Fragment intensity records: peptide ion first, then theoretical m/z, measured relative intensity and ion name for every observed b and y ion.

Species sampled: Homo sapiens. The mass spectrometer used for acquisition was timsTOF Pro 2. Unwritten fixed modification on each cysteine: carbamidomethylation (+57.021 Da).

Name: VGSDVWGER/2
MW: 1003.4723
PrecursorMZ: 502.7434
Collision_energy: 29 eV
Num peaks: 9
359.156 63 b4
361.183 74 y3
458.225 100 b5
547.262 88 y4
646.331 74 y5
701.325 47 b7
761.358 50 y6
848.390 77 y7
905.411 93 y8

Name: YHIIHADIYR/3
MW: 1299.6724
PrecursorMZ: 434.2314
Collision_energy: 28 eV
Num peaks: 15
301.130 70 b2
332.682 22 b5^2
338.182 33 y2
387.698 45 y6^2
414.214 90 b3
444.240 60 y7^2
451.266 42 y3
500.782 58 y8^2
527.298 37 b4
566.293 67 y4
569.312 44 y9^2
637.330 100 y5
774.389 32 y6
887.473 53 y7
1000.557 42 y8

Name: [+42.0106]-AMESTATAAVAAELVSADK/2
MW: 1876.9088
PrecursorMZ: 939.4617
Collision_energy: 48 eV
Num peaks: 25
245.095 28 b2
262.140 35 y2
333.177 51 y3
374.138 100 b3
420.209 98 y4
461.170 22 b4
519.277 65 y5
562.218 22 b5
632.361 28 y6
633.255 42 b6
734.303 54 b7
761.404 51 y7
805.340 15 b8
832.441 29 y8
876.377 42 b9
903.478 68 y9
975.445 28 b10
1002.547 63 y10
1073.584 55 y11
1117.519 26 b12
1144.621 44 y12
1245.668 37 y13
1316.706 13 y14
1417.753 36 y15
1504.785 23 y16

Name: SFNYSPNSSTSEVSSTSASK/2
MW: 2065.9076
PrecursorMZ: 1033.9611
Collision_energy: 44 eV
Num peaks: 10
234.145 17 y2
349.151 84 b3
512.214 88 b4
599.246 60 b5
667.326 80 y7
766.394 83 y8
984.406 49 b9
1170.548 40 y12
1400.596 24 b13
1468.676 100 y15

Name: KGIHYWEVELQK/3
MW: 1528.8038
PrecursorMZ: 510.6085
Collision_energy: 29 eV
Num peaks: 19
275.171 37 y2
388.255 26 y3
436.267 34 b4
457.730 58 b7^2
507.264 100 b8^2
517.298 57 y4
571.785 51 b9^2
599.330 22 b5
616.309 38 y9^2
616.366 35 y5
628.327 19 b10^2
701.362 62 y11^2
745.409 48 y6
785.409 36 b6
914.452 26 b7
931.488 36 y7
1013.520 51 b8
1094.552 23 y8
1142.563 43 b9

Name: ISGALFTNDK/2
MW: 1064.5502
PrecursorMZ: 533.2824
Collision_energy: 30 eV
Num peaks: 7
376.183 10 y3
477.230 36 y4
624.299 59 y5
737.383 25 y6
808.420 29 y7
865.441 48 y8
952.473 100 y9

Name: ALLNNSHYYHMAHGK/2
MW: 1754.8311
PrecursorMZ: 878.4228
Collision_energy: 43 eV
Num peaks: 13
341.193 100 y3
543.271 54 y5
680.330 78 y6
843.393 65 y7
1006.456 85 y8
1076.516 34 b9
1143.515 33 y9
1213.575 43 b10
1230.547 23 y10
1344.590 65 y11
1344.615 32 b11
1415.652 25 b12
1552.711 52 b13

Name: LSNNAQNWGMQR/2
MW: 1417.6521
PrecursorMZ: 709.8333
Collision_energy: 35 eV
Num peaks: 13
491.239 62 y4
500.246 25 b5
628.305 40 b6
677.319 59 y5
742.348 36 b7
791.362 100 y6
919.420 50 y7
928.427 20 b8
985.449 17 b9
990.457 19 y8
1104.500 25 y9
1116.489 29 b10
1218.543 30 y10

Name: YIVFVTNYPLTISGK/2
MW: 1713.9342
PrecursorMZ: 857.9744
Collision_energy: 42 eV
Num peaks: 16
277.155 57 b2
291.166 68 y3
376.223 65 b3
404.250 69 y4
505.298 60 y5
523.292 46 b4
622.360 40 b5
715.435 62 y7
723.408 29 b6
837.451 11 b7
878.498 100 y8
992.541 51 y9
1093.589 19 y10
1192.657 46 y11
1339.726 36 y12
1438.794 10 y13

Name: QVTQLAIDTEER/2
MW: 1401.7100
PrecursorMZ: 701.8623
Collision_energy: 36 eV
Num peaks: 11
304.162 100 y2
433.204 55 y3
534.252 84 y4
570.325 65 b5
641.362 70 b6
649.279 16 y5
762.363 53 y6
833.400 50 y7
946.484 48 y8
1074.543 74 y9
1274.659 42 y11